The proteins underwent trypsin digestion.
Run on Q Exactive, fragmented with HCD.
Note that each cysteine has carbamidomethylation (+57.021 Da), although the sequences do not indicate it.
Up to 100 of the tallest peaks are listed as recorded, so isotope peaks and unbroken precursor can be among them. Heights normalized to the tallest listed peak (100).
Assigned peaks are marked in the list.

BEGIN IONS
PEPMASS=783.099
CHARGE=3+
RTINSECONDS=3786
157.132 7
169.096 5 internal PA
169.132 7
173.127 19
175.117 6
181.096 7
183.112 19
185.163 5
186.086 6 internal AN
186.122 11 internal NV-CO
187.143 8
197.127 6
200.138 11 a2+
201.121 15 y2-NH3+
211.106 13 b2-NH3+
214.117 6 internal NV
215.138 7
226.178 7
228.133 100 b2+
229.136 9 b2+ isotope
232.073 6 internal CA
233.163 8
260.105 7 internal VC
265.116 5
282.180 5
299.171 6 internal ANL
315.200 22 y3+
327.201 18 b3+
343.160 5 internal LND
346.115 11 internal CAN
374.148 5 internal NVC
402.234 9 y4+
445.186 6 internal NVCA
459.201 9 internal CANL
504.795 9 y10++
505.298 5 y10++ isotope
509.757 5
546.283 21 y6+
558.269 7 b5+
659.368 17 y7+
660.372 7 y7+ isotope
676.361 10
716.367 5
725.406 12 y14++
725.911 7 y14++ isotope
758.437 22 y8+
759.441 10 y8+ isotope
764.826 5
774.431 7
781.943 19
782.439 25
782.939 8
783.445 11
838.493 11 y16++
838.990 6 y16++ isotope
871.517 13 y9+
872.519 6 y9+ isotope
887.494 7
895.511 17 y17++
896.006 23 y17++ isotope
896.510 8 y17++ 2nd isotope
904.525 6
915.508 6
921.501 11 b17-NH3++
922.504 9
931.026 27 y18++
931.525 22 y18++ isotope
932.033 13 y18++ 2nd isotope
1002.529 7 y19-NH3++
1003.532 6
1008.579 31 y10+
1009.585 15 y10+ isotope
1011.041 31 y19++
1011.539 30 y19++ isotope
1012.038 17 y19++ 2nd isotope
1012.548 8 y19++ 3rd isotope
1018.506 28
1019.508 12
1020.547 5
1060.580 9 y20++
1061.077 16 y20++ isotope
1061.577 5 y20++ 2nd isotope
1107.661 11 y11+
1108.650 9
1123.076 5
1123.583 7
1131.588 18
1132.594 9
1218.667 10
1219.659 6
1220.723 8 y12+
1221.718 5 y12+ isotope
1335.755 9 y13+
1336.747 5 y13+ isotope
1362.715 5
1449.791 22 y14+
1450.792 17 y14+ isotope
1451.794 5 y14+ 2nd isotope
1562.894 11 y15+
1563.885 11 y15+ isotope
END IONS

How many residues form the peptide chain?
22 residues.

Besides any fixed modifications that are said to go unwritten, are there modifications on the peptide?
None to report.

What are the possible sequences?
{"LNVCANLLNDLVHLVIGSSPAK": "99%"}

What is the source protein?
14 kDa proline-rich protein DC2.15-like (LOC104244743, A0A1U7Y5X0, Nicotiana sylvestris), residues 60 to 81 (not unique: other genes encoding it, 3).